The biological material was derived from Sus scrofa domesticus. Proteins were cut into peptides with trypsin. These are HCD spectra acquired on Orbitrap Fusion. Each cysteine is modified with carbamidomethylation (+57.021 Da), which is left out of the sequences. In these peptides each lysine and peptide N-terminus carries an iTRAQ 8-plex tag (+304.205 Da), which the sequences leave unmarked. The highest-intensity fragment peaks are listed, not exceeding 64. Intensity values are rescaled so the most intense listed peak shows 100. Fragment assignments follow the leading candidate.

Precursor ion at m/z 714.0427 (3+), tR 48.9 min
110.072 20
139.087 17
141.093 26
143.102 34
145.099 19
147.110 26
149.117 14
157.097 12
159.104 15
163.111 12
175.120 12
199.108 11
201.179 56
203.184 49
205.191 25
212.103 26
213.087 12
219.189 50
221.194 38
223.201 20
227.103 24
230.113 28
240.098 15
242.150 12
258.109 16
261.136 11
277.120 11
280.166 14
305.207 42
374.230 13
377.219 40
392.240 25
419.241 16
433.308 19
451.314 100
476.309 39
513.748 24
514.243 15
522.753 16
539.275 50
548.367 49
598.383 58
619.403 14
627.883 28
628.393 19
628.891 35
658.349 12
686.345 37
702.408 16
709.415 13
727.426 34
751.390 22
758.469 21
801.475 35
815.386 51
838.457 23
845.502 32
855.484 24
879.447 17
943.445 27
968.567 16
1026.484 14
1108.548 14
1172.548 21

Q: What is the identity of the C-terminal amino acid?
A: Residue: lysine (K).

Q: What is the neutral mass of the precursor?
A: By the relation M = (m/z − 1.00728) × 3, M is 2139.106 Da.

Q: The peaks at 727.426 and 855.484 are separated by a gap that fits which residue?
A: The distance between the peaks is 128.058, which fits the residue mass of glutamine (Q), 128.059.

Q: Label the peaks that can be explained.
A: 451.31 y1 +K; 598.38 y2 +F; 727.43 y3 +E; 855.48 y4 +Q; 968.57 y5 +I; 392.24 b1 +S; 539.28 b2 +M[Oxidation]; 686.35 b3 +F; 815.39 b4 +E; 943.45 b5 +Q; 1172.55 b7 +TQ; 433.31 y1-H2O; 709.42 y3-H2O; 838.46 y4-NH3; 419.24 y4-H2O++; 751.39 b4-CH4SO; 879.45 b5-CH4SO; 1026.48 b6-H2O; 1108.55 b7-CH4SO; 658.35 a3

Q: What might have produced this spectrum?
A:
* SM[Oxidation]FEQTQIQEFK, 0.99

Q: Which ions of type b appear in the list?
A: b1, b2, b3, b4, b5 and b7.

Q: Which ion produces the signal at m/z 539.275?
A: m/z 539.275 corresponds to b2, i.e. the first 2 residues (SM), charge 1+.